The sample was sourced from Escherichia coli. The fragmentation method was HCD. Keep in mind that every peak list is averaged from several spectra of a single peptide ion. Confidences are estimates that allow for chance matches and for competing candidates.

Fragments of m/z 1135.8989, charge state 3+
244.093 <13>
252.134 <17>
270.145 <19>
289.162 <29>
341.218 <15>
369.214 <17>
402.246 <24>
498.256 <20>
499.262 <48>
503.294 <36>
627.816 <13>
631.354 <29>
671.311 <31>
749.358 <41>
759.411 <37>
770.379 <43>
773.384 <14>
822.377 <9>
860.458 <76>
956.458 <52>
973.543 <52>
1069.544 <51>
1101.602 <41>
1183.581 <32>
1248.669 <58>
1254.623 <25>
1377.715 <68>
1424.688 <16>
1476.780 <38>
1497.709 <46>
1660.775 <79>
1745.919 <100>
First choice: RLGGN[+0.9840]GDVWLNANEYPTAVEFQLTQQTLNR 99%
Mods: deamidation on N5; Elemental formula: C149H229N43O49; Theoretical neutral mass: 3404.6749 Da; Matched intensity: 96%; Backbone bonds with an ion: 20 of 29; From protein: Histidinol-phosphate aminotransferase (hisC, P06986); Protein positions: 25-54; Protein's organism: Escherichia coli; Order not fixed by the main ion series: R1-N5, G6-D7, N13-E14, P16-A18, N29-R30
Interpreted peaks: int(NE) 244.09, int(PTA-H2O) 252.13, int(PTA) 270.15, y2 289.16, int(PTAV) 369.21, y3 402.25, int(PTAVE) 498.26, b5 499.26, y4 503.29, b12++ 627.82, y5 631.35, b7 671.31, b14++ 749.36, y6 759.41, b8 770.38, b15-NH3++ 822.38, y7 860.46, b9 956.46, y8 973.54, b10 1069.54, y9 1101.60, b11 1183.58, y10 1248.67, b12 1254.62, y11 1377.72, y12 1476.78, b14 1497.71, b15 1660.78, y15 1745.92